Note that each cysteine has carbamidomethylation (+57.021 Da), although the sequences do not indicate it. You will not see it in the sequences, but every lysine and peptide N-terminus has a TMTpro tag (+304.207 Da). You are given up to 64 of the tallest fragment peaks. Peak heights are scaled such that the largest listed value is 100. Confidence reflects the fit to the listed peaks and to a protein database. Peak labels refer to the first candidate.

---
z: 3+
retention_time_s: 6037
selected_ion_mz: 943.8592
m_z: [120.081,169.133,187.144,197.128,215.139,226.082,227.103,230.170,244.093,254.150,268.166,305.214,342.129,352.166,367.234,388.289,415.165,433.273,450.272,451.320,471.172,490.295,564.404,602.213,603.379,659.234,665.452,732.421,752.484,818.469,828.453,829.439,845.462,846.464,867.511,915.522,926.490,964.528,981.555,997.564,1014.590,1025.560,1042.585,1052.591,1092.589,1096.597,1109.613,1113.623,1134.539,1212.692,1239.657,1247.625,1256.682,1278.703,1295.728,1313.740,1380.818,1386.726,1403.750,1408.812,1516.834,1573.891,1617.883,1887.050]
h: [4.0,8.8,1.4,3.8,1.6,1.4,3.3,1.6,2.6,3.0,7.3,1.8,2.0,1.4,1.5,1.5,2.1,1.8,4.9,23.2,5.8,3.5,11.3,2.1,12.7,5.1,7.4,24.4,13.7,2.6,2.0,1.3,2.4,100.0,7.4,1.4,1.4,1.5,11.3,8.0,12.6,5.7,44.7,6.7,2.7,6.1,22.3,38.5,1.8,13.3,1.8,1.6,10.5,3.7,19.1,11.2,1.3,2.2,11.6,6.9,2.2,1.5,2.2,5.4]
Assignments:
- y1, 451.320
- y2, 564.404
- y3, 665.452
- y4, 752.484
- y5, 867.511
- y6, 981.555
- y7, 1052.591
- y8, 1109.613
- y9, 1256.682
- y10, 1403.750
- y11, 1516.834
- y12, 1617.883
- y15, 1887.050
- b2, 433.273
- b3, 490.295
- b4, 603.379
- b5, 732.421
- b6, 846.464
- b8, 1042.585
- b9, 1113.623
- b10, 1212.692
- b11, 1313.740
- b13, 1573.891
- y6-NH3, 964.528
- y8-NH3, 1092.589
- y9-NH3, 1239.657
- y10-NH3, 1386.726
- b6-H2O, 828.453
- b6-NH3, 829.439
- b7-NH3, 926.490
- b8-NH3, 1025.560
- b9-NH3, 1096.597
- b11-H2O, 1295.728
- b12-H2O, 1408.812
- a6, 818.469
- a8, 1014.590
- PV-CO internal, 169.133
- TI-CO internal, 187.144
- PV internal, 197.128
- TI internal, 215.139
- EN-H2O internal, 226.082
- EN internal, 244.093
- PVA internal, 268.166
- FFG internal, 352.166
- PVAV internal, 367.234
- imm F, 120.081
- whole tag, 305.214
Assignment: GAGLENPVAVTIFFGANDSTLK
Confidence: very strong
Runners-up: none close
Molecular formula: C116[13C]14H207N27[15N]4O38
Precursor error: -0.4 ppm
Bond coverage: 20 of 21
Protein: Isoamyl acetate-hydrolyzing esterase 1 homolog (Iah1, Q711G3)
Location: 73-94
Observed mass: 2828.556 Da
Stretches of unproven order: G1-A2

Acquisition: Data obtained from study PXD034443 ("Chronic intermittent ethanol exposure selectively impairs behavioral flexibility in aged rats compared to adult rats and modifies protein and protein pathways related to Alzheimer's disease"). Sample species: Rattus norvegicus. The sample: material: hippocampus; time: young adult (8 weeks old at start); tmt mix: ethanol gavage and water gavage rats; fraction: 12. Proteolysis: trypsin. The data come from Q Exactive HF.